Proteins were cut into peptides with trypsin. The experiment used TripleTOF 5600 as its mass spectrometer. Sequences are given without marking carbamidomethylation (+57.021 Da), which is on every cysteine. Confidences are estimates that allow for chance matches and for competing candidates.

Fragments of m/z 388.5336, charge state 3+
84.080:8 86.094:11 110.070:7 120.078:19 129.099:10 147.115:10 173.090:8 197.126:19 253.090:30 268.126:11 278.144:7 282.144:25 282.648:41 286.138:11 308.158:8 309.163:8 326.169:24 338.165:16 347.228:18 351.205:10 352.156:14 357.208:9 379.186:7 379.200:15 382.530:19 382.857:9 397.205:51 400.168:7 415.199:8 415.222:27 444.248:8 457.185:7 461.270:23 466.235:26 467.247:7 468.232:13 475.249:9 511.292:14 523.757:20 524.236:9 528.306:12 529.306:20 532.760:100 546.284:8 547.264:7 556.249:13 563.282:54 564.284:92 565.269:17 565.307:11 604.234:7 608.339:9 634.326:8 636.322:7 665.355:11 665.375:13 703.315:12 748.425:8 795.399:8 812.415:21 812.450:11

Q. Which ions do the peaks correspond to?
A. y1 = 147.115; y3 = 347.228; y4 = 461.270; y5 = 608.339; y6 = 665.355; y7 = 812.415; y8++ = 475.249; y9++ = 532.760; b3 = 352.156; b5 = 556.249; b6 = 703.315; y4-NH3 = 444.248; y7-NH3 = 795.399; y8-H2O++ = 466.235; y9-H2O++ = 523.757; precursor-H2O+++ = 382.530; precursor-NH3+++ = 382.857; internal DHFG = 457.185; imm(K-NH3) = 84.080; imm(H) = 110.070; imm(F) = 120.078

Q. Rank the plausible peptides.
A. VDHFGFNTVK
Estimated confidence: very high, 99%